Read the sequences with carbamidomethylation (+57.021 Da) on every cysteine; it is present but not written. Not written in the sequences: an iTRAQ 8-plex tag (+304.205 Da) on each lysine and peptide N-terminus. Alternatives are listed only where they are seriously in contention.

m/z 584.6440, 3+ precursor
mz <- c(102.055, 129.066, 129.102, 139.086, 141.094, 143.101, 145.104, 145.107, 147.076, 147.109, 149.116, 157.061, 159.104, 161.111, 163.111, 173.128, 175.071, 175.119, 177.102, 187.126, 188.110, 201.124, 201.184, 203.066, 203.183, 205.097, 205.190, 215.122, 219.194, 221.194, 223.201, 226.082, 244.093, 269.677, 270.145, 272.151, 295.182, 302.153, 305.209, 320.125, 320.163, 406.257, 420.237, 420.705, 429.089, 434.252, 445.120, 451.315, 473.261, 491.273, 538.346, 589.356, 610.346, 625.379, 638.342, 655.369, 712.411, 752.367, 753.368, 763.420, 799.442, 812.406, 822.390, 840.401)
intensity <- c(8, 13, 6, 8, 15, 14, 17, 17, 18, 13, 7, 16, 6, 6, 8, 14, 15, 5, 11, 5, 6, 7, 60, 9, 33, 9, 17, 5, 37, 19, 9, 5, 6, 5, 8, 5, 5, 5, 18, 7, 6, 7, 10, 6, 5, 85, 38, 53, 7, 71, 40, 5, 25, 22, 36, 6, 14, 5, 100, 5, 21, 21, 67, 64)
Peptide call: EGFDSISSSSK
Estimated probability: 99%
PTMs: only the fixed ones | Bonds covered: 10 of 10 | Neutral mass: 1750.910 Da
Fragment annotation: 753.368 = b4, 434.252 = b1, 491.273 = b2, 822.390 = b5-H2O, 840.401 = b5, 451.315 = y1, 538.346 = y2, 638.342 = b3, 610.346 = a3, 625.379 = y3, 799.442 = y5, 812.406 = a5, 147.076 = internal-SS-CO, 305.209 = whole tag, 157.061 = internal-SS-H2O, 175.071 = internal-SS, 712.411 = y4, 173.128 = internal-SI-CO, 177.102 = internal-GF-CO, 203.066 = internal-DS, 205.097 = internal-GF, 102.055 = immonium E, 201.124 = internal-SI, 473.261 = b2-H2O, 406.257 = a1, 320.125 = internal-GFD, 269.677 = y2^2

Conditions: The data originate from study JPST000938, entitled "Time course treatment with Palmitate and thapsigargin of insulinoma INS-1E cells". Sample species: Rattus rattus. Cleavage enzyme: trypsin. Recorded with HCD fragmentation (instrument: LTQ Orbitrap Velos).